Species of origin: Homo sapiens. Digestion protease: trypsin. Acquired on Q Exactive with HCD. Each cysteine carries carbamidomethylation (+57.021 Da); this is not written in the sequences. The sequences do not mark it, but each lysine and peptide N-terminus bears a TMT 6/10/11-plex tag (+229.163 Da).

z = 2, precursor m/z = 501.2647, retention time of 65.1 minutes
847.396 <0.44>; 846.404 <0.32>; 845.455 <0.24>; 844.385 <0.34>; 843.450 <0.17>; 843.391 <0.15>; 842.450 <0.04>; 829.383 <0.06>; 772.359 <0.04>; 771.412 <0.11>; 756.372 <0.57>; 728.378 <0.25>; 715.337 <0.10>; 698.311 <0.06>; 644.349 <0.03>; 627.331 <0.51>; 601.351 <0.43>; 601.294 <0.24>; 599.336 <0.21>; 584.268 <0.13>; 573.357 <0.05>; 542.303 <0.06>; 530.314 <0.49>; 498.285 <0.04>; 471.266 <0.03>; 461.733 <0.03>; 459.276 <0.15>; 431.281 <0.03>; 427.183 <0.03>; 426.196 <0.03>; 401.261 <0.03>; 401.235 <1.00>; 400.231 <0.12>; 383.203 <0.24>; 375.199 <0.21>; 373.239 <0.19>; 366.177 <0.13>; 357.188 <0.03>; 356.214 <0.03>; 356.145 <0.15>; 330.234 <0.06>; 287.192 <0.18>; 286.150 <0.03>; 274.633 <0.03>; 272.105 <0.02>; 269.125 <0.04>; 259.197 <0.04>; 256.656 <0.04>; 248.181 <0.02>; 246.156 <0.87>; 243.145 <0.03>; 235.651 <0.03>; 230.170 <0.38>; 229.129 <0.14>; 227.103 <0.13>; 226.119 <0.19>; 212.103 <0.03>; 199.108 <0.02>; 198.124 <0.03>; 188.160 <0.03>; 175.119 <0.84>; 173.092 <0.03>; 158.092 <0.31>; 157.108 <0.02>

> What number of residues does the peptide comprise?
Peptide length = 7 residues.

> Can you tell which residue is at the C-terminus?
That is arginine (R).

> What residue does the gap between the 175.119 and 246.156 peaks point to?
The residue mass of alanine (A) is 71.037, which matches the gap of 71.037.

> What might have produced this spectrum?
GNPEEAR
Assignment confidence: near certain, 99%

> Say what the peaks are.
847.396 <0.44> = n/a; 846.404 <0.32> = n/a; 845.455 <0.24> = n/a; 844.385 <0.34> = n/a; 843.450 <0.17> = n/a; 843.391 <0.15> = n/a; 842.450 <0.04> = n/a; 829.383 <0.06> = n/a; 772.359 <0.04> = n/a; 771.412 <0.11> = n/a; 756.372 <0.57> = b5; 728.378 <0.25> = a5; 715.337 <0.10> = y6; 698.311 <0.06> = y6-NH3; 644.349 <0.03> = n/a; 627.331 <0.51> = b4; 601.351 <0.43> = n/a; 601.294 <0.24> = y5; 599.336 <0.21> = a4; 584.268 <0.13> = y5-NH3; 573.357 <0.05> = n/a; 542.303 <0.06> = n/a; 530.314 <0.49> = n/a; 498.285 <0.04> = b3; 471.266 <0.03> = n/a; 461.733 <0.03> = n/a; 459.276 <0.15> = n/a; 431.281 <0.03> = n/a; 427.183 <0.03> = int(PEEA); 426.196 <0.03> = n/a; 401.261 <0.03> = n/a; 401.235 <1.00> = b2; 400.231 <0.12> = n/a; 383.203 <0.24> = n/a; 375.199 <0.21> = y3; 373.239 <0.19> = a2; 366.177 <0.13> = n/a; 357.188 <0.03> = y3-H2O; 356.214 <0.03> = n/a; 356.145 <0.15> = int(PEE); 330.234 <0.06> = n/a; 287.192 <0.18> = b1; 286.150 <0.03> = n/a; 274.633 <0.03> = n/a; 272.105 <0.02> = n/a; 269.125 <0.04> = n/a; 259.197 <0.04> = a1; 256.656 <0.04> = n/a; 248.181 <0.02> = n/a; 246.156 <0.87> = y2; 243.145 <0.03> = n/a; 235.651 <0.03> = n/a; 230.170 <0.38> = tag ion; 229.129 <0.14> = y2-NH3; 227.103 <0.13> = int(PE); 226.119 <0.19> = n/a; 212.103 <0.03> = int(NP); 199.108 <0.02> = int(PE-CO); 198.124 <0.03> = n/a; 188.160 <0.03> = n/a; 175.119 <0.84> = y1; 173.092 <0.03> = n/a; 158.092 <0.31> = y1-NH3; 157.108 <0.02> = y1-H2O

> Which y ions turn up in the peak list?
y1, y2, y3, y5 and y6.

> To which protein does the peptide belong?
Dehydrogenase/reductase SDR family member 6 (BDH2, Q9BUT1), residues 193 to 199.

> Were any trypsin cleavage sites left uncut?
None present.

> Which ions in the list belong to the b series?
b1, b2, b3, b4 and b5.